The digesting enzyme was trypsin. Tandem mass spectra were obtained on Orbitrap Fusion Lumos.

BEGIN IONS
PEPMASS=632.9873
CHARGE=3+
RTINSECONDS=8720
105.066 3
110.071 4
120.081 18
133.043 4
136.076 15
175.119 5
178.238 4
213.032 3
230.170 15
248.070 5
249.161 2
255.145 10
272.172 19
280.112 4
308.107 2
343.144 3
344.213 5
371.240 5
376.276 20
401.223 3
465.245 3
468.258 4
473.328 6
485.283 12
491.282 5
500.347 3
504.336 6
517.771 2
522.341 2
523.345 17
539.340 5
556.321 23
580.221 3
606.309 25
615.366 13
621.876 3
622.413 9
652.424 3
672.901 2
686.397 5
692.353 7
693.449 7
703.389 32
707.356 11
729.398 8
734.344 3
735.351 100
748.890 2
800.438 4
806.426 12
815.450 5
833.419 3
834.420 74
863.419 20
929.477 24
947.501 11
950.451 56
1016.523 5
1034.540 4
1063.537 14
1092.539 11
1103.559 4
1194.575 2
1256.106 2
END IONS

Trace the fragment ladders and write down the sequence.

The neutral mass is 1895.940 Da for the 3+ precursor at m/z 632.9873.

y series, C-terminal residue first, counted from water plus a proton (19.018):
y1 175.119: +156.101 = R
y2 272.172: +97.053 = P
y3 371.240: +99.068 = V
y4 485.283: +114.043 = N
y5 556.321: +71.038 = A
y6 703.389: +147.068 = F
y7 863.419: +160.030 = C(+57.02)
y8 950.451: +87.032 = S
y9 1063.537: +113.086 = L/I
Subtracting the last y ion from MH+: 833.41 = a gap (residues unknown)

b series, read from the N-terminus, beginning at a proton (1.007):
b1 344.213: +343.206 = N with the terminal +229.16
b2 491.282: +147.069 = F
b3 606.309: +115.027 = D
b4 735.351: +129.042 = E
b5 834.420: +99.069 = V
b6 947.501: +113.081 = L/I
b7 1034.540: +87.039 = S
b8 1194.575: +160.035 = C(+57.02)

Peptide matched to the spectrum: [TMT6plex]-NFDEVISC[Carbamidomethyl]FANVPR, computed mass 1895.940 Da. Caveat: nothing in these steps tells L from I.

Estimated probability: 0.99
Peak identities: 120.081 [immonium F], 133.043 [immonium C(cam)], 175.119 [y1], 230.170 [tag ion], 248.070 [SC[Carbamidomethyl] internal], 255.145 [y2-NH3], 272.172 [y2], 280.112 [C[Carbamidomethyl]F-CO internal], 308.107 [C[Carbamidomethyl]F internal], 344.213 [b1], 371.240 [y3], 468.258 [y4-NH3], 485.283 [y4], 491.282 [b2], 556.321 [y5], 606.309 [b3], 703.389 [y6], 707.356 [a4], 735.351 [b4], 806.426 [a5], 834.420 [b5], 863.419 [y7], 947.501 [b6], 950.451 [y8], 1016.523 [b7-H2O], 1034.540 [b7], 1063.537 [y9], 1194.575 [b8]
Likely co-fragmented peptide: [TMT6plex]-QELEAEYLAVFK[TMT6plex] (3+, m/z 633.36): 376.276 [y1], 523.345 [y2], 622.413 [y3], 693.449 [y4], 729.398 [b4], 800.438 [b5], 929.477 [b6], 1092.539 [b7]